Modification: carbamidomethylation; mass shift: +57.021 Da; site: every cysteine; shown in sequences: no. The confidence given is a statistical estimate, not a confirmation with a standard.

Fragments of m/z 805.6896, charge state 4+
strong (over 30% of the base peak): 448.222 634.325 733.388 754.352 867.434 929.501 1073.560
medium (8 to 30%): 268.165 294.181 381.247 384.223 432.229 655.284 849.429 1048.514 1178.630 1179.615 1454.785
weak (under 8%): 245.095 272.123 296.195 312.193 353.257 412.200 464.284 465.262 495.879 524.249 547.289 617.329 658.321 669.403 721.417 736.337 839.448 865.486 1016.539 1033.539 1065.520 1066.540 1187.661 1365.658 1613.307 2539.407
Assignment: HSLDAMVLPTLWSTTLPAVLGSPVVSVPM[Oxidation]GK 0.90
PTMs: oxidation on M29
Monoisotopic mass: 3218.7083 Da
Matched intensity: 80%
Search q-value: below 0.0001
Neutral mass: 3218.729 Da
Order not fixed by the main ion series: H1-A5, P9-T10, W12-L20, P23-V24, P28-K31
Labelled peaks: 245.095 is int PM[Oxidation], 268.165 is int PAV, 294.181 is int LPT-H2O, 296.195 is int PVV, 312.193 is int LPT, 381.247 is int LPAV, 384.223 is y4-CH4SO, 448.222 is y4, 465.262 is y9 2+, 524.249 is b5, 547.289 is y5, 634.325 is y6, 655.284 is b6, 733.388 is y7, 736.337 is b7-H2O, 754.352 is b7, 849.429 is b8-H2O, 867.434 is b8, 929.501 is y9, 1016.539 is y10, 1065.520 is b10, 1073.560 is y11, 1178.630 is b11

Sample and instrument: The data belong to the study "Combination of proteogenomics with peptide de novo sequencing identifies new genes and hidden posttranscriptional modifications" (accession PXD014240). Species of origin: Sordaria macrospora. Enzymatic digestion was performed using trypsin.